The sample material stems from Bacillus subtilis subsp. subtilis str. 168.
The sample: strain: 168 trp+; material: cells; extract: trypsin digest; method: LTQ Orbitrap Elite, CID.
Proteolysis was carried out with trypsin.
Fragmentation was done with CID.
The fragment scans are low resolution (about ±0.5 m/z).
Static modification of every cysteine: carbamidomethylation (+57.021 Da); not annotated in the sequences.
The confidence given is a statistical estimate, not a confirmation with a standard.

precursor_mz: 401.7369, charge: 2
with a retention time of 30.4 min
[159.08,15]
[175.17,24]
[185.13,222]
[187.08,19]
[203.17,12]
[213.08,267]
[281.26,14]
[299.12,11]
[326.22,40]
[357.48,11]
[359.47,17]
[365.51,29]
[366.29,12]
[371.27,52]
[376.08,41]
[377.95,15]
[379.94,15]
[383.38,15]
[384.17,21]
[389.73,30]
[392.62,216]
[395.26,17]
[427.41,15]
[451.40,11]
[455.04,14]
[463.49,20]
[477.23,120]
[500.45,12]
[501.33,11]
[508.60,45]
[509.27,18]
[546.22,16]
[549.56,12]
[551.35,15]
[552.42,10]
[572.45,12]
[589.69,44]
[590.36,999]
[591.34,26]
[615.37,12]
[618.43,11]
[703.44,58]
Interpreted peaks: 376.08 y4, 477.23 y5 +T, 590.36 y6 +L, 703.44 y7 +L, 213.08 b2 +VL, 326.22 b3 +L, 185.13 a2, 392.62 precursor-H2O++, 591.34 y6 isotope
Likeliest peptide: VLLTGGDK
Confidence in the match: 98%
Mods: none
Chemical formula: C35H63N9O12
Precursor error: -0.5 ppm
Intensity explained: 77%
Cleavages seen: 4 of 7
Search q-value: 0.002